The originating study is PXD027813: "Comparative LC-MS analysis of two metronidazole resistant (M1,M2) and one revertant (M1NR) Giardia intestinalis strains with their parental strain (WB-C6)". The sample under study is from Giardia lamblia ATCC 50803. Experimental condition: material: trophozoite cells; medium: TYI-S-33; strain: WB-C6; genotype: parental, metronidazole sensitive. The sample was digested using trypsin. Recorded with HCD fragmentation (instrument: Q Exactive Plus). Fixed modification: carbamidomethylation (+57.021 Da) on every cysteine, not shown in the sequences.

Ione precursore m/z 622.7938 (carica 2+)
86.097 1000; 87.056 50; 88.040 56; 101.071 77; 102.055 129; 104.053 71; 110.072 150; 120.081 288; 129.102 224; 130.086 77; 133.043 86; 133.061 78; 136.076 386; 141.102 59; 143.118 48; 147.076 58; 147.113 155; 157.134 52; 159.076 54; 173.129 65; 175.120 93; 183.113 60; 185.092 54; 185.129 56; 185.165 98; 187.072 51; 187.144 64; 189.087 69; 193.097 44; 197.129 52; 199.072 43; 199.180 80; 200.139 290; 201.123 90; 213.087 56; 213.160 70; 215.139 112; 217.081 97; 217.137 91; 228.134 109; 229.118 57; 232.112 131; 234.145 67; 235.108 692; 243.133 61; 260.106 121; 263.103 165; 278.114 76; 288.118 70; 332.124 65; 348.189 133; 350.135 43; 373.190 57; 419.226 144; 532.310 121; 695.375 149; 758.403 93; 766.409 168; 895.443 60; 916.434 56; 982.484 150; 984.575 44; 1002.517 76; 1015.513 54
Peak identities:
- 147.113: y1 +K
- 234.145: y2 +S
- 348.189: y3 +N
- 419.226: y4 +A
- 532.310: y5 +L
- 695.375: y6 +Y
- 766.409: y7 +A
- 982.484: y9 +SE
- 263.103: b2 +DF
- 350.135: b3 +S
- 129.102: y1-H2O
- 130.086: y1-NH3
- 332.124: b3-H2O
- 88.040: a1
- 235.108: a2
- 157.134: internal LA-CO
- 185.129: internal LA
- 189.087: internal SE-CO
- 199.072: internal SE-H2O
- 217.081: internal SE
- 288.118: internal SEA
- 86.097: imm L/I
- 87.056: imm N
- 102.055: imm E
- 120.081: imm F
- 136.076: imm Y
Candidate peptides:
1) DFSEAYLANSK - firm
Chemical formula: C55H81N13O20
Species: Giardia intestinalis